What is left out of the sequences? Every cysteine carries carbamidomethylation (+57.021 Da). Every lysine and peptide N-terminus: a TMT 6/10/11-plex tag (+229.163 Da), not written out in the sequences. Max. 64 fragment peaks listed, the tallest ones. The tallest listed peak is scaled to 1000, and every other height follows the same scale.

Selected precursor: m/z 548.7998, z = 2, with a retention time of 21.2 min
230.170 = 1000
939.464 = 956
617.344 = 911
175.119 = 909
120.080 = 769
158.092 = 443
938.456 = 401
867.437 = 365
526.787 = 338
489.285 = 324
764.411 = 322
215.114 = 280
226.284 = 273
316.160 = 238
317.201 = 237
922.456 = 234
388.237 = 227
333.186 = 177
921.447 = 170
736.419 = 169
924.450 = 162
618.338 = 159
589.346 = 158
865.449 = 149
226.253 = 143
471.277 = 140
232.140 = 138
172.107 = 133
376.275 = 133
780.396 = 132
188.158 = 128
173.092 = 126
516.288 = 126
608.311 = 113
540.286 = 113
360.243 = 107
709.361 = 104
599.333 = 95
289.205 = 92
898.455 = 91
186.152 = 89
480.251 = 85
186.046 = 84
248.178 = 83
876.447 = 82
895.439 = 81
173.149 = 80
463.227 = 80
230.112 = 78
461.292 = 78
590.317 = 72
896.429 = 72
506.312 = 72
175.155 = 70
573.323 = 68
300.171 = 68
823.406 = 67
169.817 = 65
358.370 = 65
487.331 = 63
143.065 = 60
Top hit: SATQFTGR [almost certain, 99%]
Modified residues: only the fixed ones | Chemical formula: C44[13C]4H78N13[15N]O15 | Calculated mass: 1095.5876 Da | Protein: NAD(P)H-hydrate epimerase (NAXE, Q8NCW5) | Taxon: Homo sapiens
Fragment matches: imm(F) = 120.080, y1-NH3 = 158.092, internal AT = 173.092, y1 = 175.119, y2-NH3 = 215.114, internal TQ = 230.112, whole tag = 230.170, y2 = 232.140, a1 = 289.205, y3-NH3 = 316.160, b1 = 317.201, y3 = 333.186, a2 = 360.243, b2 = 388.237, a3 = 461.292, y4-NH3 = 463.227, b3-H2O = 471.277, y4 = 480.251, b3 = 489.285, prec-NH3²⁺ = 540.286, a4 = 589.346, b4-H2O = 599.333, y5 = 608.311, b4 = 617.344, y6 = 709.361, a5 = 736.419, b5 = 764.411, y7 = 780.396, b6 = 865.449

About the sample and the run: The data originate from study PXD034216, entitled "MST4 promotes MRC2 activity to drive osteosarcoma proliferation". Species: Homo sapiens. The sample: strain: SaOS-2; material: osteosarcoma cells; tmt mix: MST4 overexpression and empty vector control, three replicates each. Proteolysis was carried out with trypsin. The fragmentation method was HCD, and the measurements were made on Orbitrap Fusion.